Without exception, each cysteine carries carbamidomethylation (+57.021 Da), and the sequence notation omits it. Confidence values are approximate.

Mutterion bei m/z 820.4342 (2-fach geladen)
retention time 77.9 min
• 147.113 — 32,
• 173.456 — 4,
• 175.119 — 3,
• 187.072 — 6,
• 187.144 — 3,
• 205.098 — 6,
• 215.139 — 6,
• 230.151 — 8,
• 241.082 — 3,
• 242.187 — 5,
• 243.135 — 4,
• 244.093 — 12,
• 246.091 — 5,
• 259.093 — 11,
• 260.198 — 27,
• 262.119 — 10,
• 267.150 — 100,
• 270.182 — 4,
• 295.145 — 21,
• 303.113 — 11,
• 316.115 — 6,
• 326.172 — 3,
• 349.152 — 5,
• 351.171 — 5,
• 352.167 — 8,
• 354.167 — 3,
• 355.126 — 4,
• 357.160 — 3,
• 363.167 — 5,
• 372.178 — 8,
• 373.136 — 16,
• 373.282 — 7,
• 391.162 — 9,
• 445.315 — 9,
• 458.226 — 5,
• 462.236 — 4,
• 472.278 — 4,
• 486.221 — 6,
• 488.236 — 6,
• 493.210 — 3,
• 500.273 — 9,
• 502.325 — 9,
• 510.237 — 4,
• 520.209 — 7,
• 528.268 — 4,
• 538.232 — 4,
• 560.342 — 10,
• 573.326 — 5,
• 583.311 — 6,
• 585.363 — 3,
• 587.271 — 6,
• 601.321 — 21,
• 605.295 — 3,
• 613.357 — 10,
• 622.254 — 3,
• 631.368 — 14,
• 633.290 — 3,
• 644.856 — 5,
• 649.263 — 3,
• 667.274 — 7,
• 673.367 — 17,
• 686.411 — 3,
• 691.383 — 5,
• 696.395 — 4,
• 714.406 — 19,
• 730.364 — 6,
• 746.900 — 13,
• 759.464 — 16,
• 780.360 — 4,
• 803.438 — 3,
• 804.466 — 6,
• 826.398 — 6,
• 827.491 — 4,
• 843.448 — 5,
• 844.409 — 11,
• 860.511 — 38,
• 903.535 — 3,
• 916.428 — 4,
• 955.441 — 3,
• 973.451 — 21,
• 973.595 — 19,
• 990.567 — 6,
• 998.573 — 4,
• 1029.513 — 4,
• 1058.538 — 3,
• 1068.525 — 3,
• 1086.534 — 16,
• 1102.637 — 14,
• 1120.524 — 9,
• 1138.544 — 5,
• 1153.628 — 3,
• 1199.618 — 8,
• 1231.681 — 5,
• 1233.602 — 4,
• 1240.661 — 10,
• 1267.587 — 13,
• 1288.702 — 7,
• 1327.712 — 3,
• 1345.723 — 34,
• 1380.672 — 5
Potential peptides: {"FFGGEEITKEEIIK": "99%"}
Theoretical neutral mass: 1638.8505 Da | Mass error: +2.0 ppm | Intensity explained: 65% | Bonds covered: 13 of 13 | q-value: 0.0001 | Protein: Elongation factor G (fusA, Q8R602) | Taxon: Fusobacterium nucleatum | Residues the ladder does not order: none
Peak annotations: y1 (147.113), int. GE (187.072), int. IT-CO (187.144), int. FG (205.098), int. IT (215.139), int. TK (230.151), int. EE-H2O (241.082), y2-H2O (242.187), int. EI (243.135), int. GGE (244.093), int. EE (259.093), y2 (260.198), int. FGG (262.119), a2 (267.150), b2 (295.145), int. GEE (316.115), b3 (352.167), int. EEI-H2O (354.167), int. EEI (372.178), int. GGEE (373.136), y3 (373.282), int. FGGE (391.162), int. EITK (472.278), int. TKEE (488.236), int. KEEI (500.273), y4 (502.325), a5 (510.237), b5 (538.232), y5-H2O (613.357), y5 (631.368), y11^2 (644.856), b6-H2O (649.263), b6 (667.274), y12^2 (673.367), y13^2 (746.900), y6 (759.464), b7 (780.360), y7 (860.511), y8 (973.595), y9 (1102.637), b10-H2O (1120.524), b10 (1138.544), y10 (1231.681), b11 (1267.587), y11 (1288.702), y12-H2O (1327.712), y12 (1345.723), b12 (1380.672)

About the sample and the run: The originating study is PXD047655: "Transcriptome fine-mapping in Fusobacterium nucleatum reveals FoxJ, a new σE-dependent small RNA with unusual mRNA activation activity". Sample organism: Fusobacterium nucleatum subsp. nucleatum ATCC 23726. Sample details: strain: ATCC 23726; material: cells; genome: NZ_CP028109.1. Digestion enzyme: trypsin. Which instrument and fragmentation? Orbitrap Fusion and HCD.